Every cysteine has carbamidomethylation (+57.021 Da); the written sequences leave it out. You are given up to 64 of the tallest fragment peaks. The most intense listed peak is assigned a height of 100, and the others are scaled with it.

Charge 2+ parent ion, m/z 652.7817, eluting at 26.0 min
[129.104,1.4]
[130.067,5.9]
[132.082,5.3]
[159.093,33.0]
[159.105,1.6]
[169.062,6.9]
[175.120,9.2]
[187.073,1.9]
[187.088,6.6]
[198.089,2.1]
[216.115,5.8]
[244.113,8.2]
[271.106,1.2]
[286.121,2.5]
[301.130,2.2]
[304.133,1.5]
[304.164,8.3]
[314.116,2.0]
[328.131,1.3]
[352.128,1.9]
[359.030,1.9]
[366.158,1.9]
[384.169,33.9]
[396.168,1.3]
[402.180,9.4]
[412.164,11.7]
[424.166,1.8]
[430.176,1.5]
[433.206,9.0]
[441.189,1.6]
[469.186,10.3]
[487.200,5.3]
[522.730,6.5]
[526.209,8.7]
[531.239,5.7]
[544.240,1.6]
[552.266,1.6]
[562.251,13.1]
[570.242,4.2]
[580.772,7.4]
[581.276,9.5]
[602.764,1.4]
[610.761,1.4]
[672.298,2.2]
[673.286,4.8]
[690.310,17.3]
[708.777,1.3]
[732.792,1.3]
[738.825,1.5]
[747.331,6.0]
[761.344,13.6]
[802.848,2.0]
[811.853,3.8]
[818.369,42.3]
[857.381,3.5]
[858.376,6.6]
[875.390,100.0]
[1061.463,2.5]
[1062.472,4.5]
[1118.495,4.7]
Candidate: EGGWGGAQEEER [0.99]
Chemical formula: C53H77N17O22; Monoisotopic mass: 1303.5429 Da; Error: +4.5 ppm; Intensity explained: 70%; Cleavages seen: 10 of 11; Source protein: C-type lectin domain family 11 member A (CLEC11A, Q9Y240); Residues: 30-41; Protein's organism: Homo sapiens; Observed mass: 1303.549 Da; Residues the ladder does not order: E1-G2
Matched peaks: 175.120 = y1 +R, 304.164 = y2 +E, 433.206 = y3 +E, 562.251 = y4 +E, 690.310 = y5 +Q, 761.344 = y6 +A, 818.369 = y7 +G, 875.390 = y8 +G, 1061.463 = y9 +W, 531.239 = y9^2+, 1118.495 = y10 +G, 187.073 = b2 +EG, 430.176 = b4 +GW, 487.200 = b5 +G, 544.240 = y4-18, 672.298 = y5-18, 673.286 = y5-17, 857.381 = y8-18, 522.730 = y9-17^2+, 169.062 = b2-18, 412.164 = b4-18, 469.186 = b5-18, 526.209 = b6-18, 402.180 = a4, 301.130 = internal-GGW, 159.093 = imm. W

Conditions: This one is from Homo sapiens. Precursors were fragmented using HCD.